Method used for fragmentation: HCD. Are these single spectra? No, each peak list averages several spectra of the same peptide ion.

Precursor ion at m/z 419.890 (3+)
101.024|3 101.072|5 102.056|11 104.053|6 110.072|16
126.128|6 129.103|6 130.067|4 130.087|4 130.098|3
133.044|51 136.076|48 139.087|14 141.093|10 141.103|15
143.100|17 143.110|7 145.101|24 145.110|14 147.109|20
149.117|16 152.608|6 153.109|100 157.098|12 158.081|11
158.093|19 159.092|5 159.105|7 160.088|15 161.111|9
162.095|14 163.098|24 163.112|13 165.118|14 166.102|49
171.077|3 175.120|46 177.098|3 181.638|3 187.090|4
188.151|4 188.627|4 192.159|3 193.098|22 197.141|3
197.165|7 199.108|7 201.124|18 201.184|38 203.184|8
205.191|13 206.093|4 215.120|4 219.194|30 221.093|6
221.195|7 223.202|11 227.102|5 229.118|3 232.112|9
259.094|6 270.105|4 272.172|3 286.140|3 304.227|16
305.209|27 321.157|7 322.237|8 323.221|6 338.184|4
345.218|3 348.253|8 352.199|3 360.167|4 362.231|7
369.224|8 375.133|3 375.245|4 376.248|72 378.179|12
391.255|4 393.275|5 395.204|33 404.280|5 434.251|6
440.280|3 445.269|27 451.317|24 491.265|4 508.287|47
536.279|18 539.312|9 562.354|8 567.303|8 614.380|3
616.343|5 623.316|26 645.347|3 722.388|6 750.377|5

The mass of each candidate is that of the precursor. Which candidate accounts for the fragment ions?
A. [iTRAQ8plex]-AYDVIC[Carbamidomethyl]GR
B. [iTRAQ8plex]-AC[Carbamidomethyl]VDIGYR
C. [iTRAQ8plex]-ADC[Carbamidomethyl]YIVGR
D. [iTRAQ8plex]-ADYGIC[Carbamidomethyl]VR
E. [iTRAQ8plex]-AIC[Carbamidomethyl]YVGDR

Candidate B, [iTRAQ8plex]-AC[Carbamidomethyl]VDIGYR. Totals of matched b and y ions: 4 for A, 9 for B, 4 for C, 3 for D and 2 for E.

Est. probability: 0.99
What each peak is: 133.04 = Imm-C(cam) | 136.08 = Imm-Y | 158.09 = y1-NH3 | 175.12 = y1 | 286.14 = int. DIG | 305.21 = whole tag | 321.16 = y2-NH3 | 338.18 = y2 | 348.25 = a1 | 375.13 = int. C[Carbamidomethyl]VD | 376.25 = b1 | 378.18 = y3-NH3 | 395.20 = y3 | 491.27 = y4-NH3 | 508.29 = y4 | 536.28 = b2 | 623.32 = y5 | 722.39 = y6 | 750.38 = b4